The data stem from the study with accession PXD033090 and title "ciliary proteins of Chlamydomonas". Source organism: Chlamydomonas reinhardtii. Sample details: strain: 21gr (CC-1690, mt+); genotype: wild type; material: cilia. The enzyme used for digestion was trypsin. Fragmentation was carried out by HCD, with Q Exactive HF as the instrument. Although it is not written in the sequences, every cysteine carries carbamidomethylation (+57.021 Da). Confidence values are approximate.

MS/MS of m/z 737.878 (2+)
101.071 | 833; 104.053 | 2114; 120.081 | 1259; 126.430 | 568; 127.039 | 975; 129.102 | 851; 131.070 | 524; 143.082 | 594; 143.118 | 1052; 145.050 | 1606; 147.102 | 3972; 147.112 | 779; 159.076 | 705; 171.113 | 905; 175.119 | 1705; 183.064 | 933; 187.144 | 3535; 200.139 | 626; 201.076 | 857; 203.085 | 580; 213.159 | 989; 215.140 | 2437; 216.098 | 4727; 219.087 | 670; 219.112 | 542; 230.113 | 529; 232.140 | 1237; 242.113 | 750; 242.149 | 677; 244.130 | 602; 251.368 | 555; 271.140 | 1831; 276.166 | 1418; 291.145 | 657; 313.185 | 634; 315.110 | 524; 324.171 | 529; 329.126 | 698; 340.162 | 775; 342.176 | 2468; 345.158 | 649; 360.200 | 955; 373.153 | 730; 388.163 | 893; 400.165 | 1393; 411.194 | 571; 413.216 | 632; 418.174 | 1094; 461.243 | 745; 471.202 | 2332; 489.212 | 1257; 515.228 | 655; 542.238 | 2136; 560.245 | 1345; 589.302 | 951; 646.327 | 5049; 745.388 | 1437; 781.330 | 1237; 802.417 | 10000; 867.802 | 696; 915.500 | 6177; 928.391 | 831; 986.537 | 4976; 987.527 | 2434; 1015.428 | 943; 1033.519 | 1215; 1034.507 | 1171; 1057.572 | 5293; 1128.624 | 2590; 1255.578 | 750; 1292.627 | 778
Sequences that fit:
1) TGGMAAALGVGQTQGR 99%
Mods: none; Molecular formula: C59H103N21O21S; Explained intensity: 59%; Backbone bonds with an ion: 13 of 15; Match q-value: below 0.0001; Protein: EML-like second beta-propeller domain-containing protein (CHLRE_06g303400v5, A0A2K3DR49); Protein's organism: Chlamydomonas reinhardtii; Observed mass: 1473.741 Da; Order not shown by the fragments: T1-G2, M4-A5
Marked peaks: 175.119 -> y1, 232.140 -> y2, 360.200 -> y3, 461.243 -> y4, 589.302 -> y5, 646.327 -> y6, 745.388 -> y7, 802.417 -> y8, 915.500 -> y9, 986.537 -> y10, 1057.572 -> y11, 159.076 -> b2, 216.098 -> b3, 418.174 -> b5, 489.212 -> b6, 560.245 -> b7, 329.126 -> b4-H2O, 400.165 -> b5-H2O, 471.202 -> b6-H2O, 542.238 -> b7-H2O, 143.082 -> AA internal, 143.118 -> LG-CO internal, 171.113 -> LG internal, 203.085 -> MA internal, 230.113 -> QT internal, 242.149 -> ALG internal, 313.185 -> AALG internal, 342.176 -> GVGQ internal, 345.158 -> MAAA internal, 101.071 -> imm. Q, 104.053 -> imm. M